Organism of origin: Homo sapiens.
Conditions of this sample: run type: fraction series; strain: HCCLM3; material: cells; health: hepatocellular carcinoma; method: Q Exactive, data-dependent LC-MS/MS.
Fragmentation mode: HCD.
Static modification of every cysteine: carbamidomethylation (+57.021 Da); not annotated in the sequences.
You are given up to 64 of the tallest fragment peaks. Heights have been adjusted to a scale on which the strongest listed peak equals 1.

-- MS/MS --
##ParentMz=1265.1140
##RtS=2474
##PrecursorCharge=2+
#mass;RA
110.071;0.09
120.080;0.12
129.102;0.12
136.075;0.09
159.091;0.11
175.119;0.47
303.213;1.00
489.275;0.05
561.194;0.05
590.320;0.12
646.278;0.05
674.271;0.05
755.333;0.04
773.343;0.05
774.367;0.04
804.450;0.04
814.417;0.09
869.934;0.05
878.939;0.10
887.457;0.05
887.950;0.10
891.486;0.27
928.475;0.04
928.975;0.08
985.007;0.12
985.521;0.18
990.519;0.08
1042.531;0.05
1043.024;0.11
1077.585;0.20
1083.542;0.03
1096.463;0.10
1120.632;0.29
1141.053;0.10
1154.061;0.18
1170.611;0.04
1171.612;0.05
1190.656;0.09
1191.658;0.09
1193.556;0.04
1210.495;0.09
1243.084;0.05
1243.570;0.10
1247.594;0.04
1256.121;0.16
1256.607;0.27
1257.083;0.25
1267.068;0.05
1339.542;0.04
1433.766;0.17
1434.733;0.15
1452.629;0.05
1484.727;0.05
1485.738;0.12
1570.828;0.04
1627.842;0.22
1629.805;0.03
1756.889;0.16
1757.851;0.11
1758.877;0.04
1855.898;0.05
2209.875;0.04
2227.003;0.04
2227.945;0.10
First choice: GSWDDLVEGHNELSVSTLTADKR
Reliability: 99%
Mods: none
Formula: C107H169N31O40
Theoretical neutral mass: 2528.2143 Da
Protein: Activating signal cointegrator 1 complex subunit 3 (ASCC3, Q8N3C0)
Protein positions: 2044-2066
Taxon: Homo sapiens
Precursor neutral mass: 2528.213 Da
Order taken from the database: G1-D4, S14-V15, T17-L18, A20-D21
Marked peaks: 303.213 y2, 175.119 y1, 1256.607 precursor-NH3++, 891.486 y8, 1627.842 y15, 1077.585 y10, 1433.766 y13, 1256.121 precursor-H2O++, 1756.889 y16, 985.007 y18++, 590.320 y5, 159.091 imm(W), 1043.024 y19++ M+1, 1096.463 b10, 878.939 y16++, 814.417 y15++, 110.071 imm(H), 1191.658 y11 M+1, 1210.495 b11, 1190.656 y11, 489.275 y4, 561.194 b5, 674.271 b6, 773.343 b7, 1452.629 b13, 1042.531 y19++, 869.934 y16-H2O++, 646.278 a6, 1339.542 b12, 804.450 y7, 2227.003 b21, 755.333 b7-H2O, 928.475 y17++, 1570.828 y14